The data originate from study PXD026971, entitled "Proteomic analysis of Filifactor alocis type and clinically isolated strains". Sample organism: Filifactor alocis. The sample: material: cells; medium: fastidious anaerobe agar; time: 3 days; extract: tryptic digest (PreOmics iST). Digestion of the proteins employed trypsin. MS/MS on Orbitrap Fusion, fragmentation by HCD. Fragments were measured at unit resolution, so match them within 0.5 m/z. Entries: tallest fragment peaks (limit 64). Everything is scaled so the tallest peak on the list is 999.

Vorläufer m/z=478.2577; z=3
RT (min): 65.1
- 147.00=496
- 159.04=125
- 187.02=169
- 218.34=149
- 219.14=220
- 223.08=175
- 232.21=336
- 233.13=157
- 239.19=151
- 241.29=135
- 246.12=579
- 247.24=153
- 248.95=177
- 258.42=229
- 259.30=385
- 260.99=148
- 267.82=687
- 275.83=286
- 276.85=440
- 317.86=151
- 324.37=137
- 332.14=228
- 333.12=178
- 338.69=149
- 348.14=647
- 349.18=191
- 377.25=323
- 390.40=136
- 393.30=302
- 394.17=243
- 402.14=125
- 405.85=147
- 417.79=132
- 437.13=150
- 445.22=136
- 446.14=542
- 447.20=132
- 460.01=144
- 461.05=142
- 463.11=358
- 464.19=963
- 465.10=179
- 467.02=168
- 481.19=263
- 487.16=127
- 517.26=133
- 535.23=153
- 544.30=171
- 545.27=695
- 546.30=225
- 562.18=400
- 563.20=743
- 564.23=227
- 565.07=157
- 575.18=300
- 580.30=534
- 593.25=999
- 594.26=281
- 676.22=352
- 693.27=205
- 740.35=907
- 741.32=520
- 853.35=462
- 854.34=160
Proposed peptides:
  QQHSVLFEAFVK | 99%
Formula: C67H101N17O18
Monoisotopic mass: 1431.7510 Da
Protein's organism: Filifactor alocis
Order not fixed by the main ion series: Q1-S4
What each peak is: 147.00 = y1, 241.29 = b4++, 246.12 = y2, 393.30 = y3, 463.11 = b4-H2O, 464.19 = y4, 465.10 = y4 isotope, 481.19 = b4, 562.18 = b5-H2O, 563.20 = b5-NH3, 564.23 = b5-NH3 isotope, 580.30 = b5, 593.25 = y5, 693.27 = b6, 740.35 = y6, 741.32 = y6 isotope, 853.35 = y7, 854.34 = y7 isotope